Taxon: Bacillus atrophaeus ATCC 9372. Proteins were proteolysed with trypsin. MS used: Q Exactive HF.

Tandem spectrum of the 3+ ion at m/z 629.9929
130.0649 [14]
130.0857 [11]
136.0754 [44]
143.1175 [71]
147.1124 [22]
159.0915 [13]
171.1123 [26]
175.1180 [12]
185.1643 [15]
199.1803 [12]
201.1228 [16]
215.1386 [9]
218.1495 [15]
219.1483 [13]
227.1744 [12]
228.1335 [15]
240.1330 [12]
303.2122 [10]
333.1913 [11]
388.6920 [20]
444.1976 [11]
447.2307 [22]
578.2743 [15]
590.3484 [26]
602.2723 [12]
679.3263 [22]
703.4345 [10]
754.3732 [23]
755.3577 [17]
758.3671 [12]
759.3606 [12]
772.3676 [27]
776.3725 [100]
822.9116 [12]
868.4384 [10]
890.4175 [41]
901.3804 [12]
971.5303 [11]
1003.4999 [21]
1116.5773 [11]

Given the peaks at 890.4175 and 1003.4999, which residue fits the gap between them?
The peaks are 113.0824 apart, matching leucine or isoleucine (L/I) with residue mass 113.0841.

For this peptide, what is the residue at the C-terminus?
Lysine (K)

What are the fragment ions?
- y1 +K, 147.1124
- y2 +W, 333.1913
- y3 +N, 447.2307
- y4 +M, 578.2743
- y5 +T, 679.3263
- y6 +P, 776.3725
- y6(2+), 388.6920
- y7 +N, 890.4175
- y8 +I, 1003.4999
- y9 +I, 1116.5773
- b2 +GL, 171.1123
- y1-NH3, 130.0857
- y6-H2O, 758.3671
- b3-H2O, 240.1330
- b8-H2O, 754.3732
- b8-NH3, 755.3577
- b9-NH3, 868.4384
- a2, 143.1175
- internal-II-CO, 199.1803
- internal-LS, 201.1228
- internal-II, 227.1744
- internal-IN, 228.1335
- immonium W, 159.0915

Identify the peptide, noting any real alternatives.
GLSANTEVIINPTMNWK, confident